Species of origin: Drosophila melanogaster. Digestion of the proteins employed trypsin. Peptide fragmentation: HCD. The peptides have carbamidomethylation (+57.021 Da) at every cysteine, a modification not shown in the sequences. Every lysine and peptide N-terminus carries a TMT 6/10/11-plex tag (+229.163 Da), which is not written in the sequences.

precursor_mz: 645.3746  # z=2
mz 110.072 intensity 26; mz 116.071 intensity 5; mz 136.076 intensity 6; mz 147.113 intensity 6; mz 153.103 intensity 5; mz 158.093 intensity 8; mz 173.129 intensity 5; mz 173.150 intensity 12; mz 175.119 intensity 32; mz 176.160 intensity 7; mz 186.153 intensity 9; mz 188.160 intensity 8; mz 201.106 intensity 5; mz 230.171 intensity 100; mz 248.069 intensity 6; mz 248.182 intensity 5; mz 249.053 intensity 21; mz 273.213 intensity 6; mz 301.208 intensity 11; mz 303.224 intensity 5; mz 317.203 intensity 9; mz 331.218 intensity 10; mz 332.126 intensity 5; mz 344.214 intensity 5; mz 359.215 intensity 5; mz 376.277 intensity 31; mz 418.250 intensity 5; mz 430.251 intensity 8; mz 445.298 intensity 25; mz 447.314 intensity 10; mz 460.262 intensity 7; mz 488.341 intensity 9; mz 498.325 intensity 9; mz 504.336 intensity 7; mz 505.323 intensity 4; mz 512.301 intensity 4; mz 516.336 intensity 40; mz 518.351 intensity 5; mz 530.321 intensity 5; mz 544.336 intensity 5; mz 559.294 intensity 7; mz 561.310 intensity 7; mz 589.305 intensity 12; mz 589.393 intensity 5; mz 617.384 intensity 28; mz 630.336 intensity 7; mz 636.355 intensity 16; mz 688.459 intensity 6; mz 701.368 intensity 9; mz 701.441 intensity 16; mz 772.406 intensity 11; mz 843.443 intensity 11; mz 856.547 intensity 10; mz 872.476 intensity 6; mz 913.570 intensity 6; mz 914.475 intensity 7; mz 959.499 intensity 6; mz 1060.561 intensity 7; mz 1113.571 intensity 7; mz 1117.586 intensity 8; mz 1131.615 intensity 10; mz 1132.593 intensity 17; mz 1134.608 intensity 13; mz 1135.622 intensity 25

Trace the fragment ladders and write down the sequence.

The precursor has m/z 645.3746 and charge 2+, which gives a neutral mass of 1288.735 Da.

y series, C-terminal end first, starting from the mass of water plus a proton (19.018):
y1 376.277: +357.259 = K(+229.16)
y2 447.314: +71.037 = A
y3 518.351: +71.037 = A
y4 589.393: +71.042 = A
Gap between the last y ion and the whole peptide (MH+): 700.35 = a gap (residues unknown)

From the N-terminus, the b series, with one proton (1.007) as its origin:
b1 301.208: +300.201 = A with the terminal +229.16
b2 430.251: +129.043 = E
b3 559.294: +129.043 = E
b4 630.336: +71.042 = A
b5 701.368: +71.032 = A
b6 772.406: +71.038 = A
b7 843.443: +71.037 = A
b8 914.475: +71.032 = A
Subtracting water and the last b ion from MH+: 357.26 = K(+229.16)

Answer: the peptide is AEEAAAAAK, with calculated mass 1288.739 Da.

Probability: 99%
Peak labels: 230.171 [whole tag]; 273.213 [a1]; 301.208 [b1]; 376.277 [y1]; 430.251 [b2]; 447.314 [y2]; 518.351 [y3]; 559.294 [b3]; 589.393 [y4]; 630.336 [b4]; 701.368 [b5]; 772.406 [b6]; 843.443 [b7]; 914.475 [b8]